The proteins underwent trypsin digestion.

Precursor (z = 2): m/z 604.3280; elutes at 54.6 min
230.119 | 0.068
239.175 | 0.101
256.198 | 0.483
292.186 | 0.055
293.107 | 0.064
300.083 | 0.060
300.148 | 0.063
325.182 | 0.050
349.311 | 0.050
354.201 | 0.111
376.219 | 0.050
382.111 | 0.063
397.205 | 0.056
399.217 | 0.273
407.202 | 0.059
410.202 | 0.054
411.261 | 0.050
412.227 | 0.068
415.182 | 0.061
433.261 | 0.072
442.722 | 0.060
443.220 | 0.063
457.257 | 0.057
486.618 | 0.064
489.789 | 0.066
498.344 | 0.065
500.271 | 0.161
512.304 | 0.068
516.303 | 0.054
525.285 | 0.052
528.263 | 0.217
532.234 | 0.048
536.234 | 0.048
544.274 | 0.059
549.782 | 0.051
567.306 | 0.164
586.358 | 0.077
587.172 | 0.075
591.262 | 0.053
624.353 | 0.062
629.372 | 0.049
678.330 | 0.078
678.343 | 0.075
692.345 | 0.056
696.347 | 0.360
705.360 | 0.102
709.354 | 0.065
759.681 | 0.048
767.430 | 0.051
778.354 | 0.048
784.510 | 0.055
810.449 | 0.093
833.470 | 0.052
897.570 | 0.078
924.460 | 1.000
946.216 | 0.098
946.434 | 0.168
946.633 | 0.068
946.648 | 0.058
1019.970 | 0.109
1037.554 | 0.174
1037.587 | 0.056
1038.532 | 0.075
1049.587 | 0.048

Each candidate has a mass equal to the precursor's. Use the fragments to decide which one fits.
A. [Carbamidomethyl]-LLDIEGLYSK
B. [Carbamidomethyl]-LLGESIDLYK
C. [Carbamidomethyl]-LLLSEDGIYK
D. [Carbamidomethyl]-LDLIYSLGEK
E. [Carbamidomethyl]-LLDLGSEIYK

Selected: A, [Carbamidomethyl]-LLDIEGLYSK.

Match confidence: 90%
Interpreted peaks: [(256.198, "a2"), (397.205, "y3"), (399.217, "b3"), (415.182, "DIEG internal"), (512.304, "b4"), (567.306, "y5"), (678.343, "y6-H2O"), (696.347, "y6"), (924.460, "y8"), (1037.554, "y9")]